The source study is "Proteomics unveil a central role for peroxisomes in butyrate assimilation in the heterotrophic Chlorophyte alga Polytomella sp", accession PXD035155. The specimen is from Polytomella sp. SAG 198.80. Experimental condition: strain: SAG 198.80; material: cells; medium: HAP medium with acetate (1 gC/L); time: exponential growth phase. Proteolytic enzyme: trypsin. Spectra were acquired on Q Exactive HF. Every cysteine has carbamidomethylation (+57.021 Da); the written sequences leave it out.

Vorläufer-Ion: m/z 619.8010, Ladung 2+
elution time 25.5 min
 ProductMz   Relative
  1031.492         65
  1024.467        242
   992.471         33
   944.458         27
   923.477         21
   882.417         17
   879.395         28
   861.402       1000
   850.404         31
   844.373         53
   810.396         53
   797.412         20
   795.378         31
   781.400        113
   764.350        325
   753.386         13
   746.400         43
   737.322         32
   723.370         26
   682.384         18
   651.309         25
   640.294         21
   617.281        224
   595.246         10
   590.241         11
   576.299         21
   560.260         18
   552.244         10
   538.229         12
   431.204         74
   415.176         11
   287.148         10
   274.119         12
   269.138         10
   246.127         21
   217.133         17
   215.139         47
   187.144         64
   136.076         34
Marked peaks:
ion	m/z
y(4)	560.26
y(5)	617.28
y(6)	764.35
y(7)	861.40
y(7)^2	431.20
y(8)	1024.47
b(2)	215.14
y(3)-NH3	415.18
y(7)-NH3	844.37
a(2)	187.14
internal PFGQC	590.24
immonium Y	136.08
Likeliest peptide: TLYPFGQCPR
Confidence in the match: 0.99
Elemental formula: C56H83N15O15S
Precursor mass error: -3.2 ppm
Share of listed intensity explained: 74%
Bond coverage: 5 of 9
Protein match: glutathione transferase (PPAR00522_LOCUS13798, A0A7S0V6R1)
Location: 44-53
Precursor neutral mass: 1237.587 Da